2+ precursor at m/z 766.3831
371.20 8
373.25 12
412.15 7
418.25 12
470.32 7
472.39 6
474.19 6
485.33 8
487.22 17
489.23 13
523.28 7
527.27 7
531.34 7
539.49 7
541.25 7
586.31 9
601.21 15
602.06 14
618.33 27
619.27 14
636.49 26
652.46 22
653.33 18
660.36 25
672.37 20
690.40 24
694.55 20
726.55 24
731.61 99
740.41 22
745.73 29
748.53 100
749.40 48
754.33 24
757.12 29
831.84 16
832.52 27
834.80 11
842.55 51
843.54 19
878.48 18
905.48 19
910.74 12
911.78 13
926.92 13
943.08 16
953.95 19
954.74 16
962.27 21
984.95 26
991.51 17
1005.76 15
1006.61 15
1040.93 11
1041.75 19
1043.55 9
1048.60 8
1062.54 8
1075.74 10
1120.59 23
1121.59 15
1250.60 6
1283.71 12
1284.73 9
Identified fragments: y6++ (373.25), b3 (412.15), y3 (418.25), b4 (527.27), y4 (531.34), b5-H2O (672.37), b5 (690.40), y6 (745.73), y7 (842.55), y7 isotope (843.54), y8 (1005.76), y9 (1120.59), y9 isotope (1121.59), y10 (1283.71), y10 isotope (1284.73)
Ranked matches: {"TFYDYPLTIWGR": "very strong"}
Modifications: none | Molecular formula: C75H102N16O19 | Theoretical neutral mass: 1530.7507 Da | Bonds covered: 7 of 11 | Protein match: Protein AFG1 (AFG1, P32317) | Protein's organism: Saccharomyces cerevisiae | Measured neutral mass: 1530.752 Da | Order taken from the database: T1-F2, L7-T8, W10-R12

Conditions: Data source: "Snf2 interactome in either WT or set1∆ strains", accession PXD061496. The origin of the sample is Saccharomyces cerevisiae. Conditions of this sample: material: Snf2-GFP affinity purification; extract: GFP nanobody pull-down, in-gel trypsin digest. Cleavage enzyme: trypsin. MS used: Orbitrap Fusion. Fragment tolerance: 0.5 m/z.